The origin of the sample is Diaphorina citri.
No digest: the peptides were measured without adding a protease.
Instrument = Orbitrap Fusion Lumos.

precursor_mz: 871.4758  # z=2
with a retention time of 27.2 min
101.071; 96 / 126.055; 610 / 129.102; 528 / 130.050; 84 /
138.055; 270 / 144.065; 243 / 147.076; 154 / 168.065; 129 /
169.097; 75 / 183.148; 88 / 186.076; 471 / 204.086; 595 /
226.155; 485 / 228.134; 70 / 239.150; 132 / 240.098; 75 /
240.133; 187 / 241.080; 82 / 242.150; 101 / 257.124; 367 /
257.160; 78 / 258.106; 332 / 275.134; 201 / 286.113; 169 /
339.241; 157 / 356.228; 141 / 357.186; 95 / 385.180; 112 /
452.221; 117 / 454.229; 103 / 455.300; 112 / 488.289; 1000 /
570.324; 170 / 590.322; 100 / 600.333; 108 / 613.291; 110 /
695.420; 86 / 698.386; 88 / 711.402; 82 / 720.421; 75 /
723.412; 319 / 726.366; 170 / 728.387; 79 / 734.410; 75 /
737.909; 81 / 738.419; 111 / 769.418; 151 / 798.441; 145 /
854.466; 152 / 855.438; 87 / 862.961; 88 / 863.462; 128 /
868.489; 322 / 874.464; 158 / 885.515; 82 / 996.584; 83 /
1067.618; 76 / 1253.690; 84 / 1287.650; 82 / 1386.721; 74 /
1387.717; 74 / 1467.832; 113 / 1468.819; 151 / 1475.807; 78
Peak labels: 147.08: y1 +Q; 275.13: y2 +Q; 874.46: y8; 1287.65: y12; 1386.72: y13 +V; 257.16: b2 +KQ; 356.23: b3 +V; 455.30: b4 +V; 570.32: b5 +D; 698.39: b6 +Q; 769.42: b7 +A; 868.49: b8 +V; 996.58: b9 +K; 1067.62: b10 +A; 1253.69: b12 +AD; 1467.83: b14 +TL; 734.41: b14++; 798.44: b15++ +Q; 130.05: y1-NH3; 257.12: y2-H2O; 258.11: y2-NH3; 239.15: b2-H2O; 240.13: b2-NH3; 862.96: precursor-NH3++; 101.07: imm(Q); 863.46: precursor-NH3++ iso1; 1387.72: y13 iso1
Best candidate: KQVVDQAVKAADTLQQ
Confidence: very high, 99%
Elemental formula: C74H128N22O26; Monoisotopic mass: 1740.9370 Da; Intensity explained: 34%; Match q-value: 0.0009; Measured neutral mass: 1740.937 Da; Stretches of unproven order: K1-Q2, A11-D12, T13-L14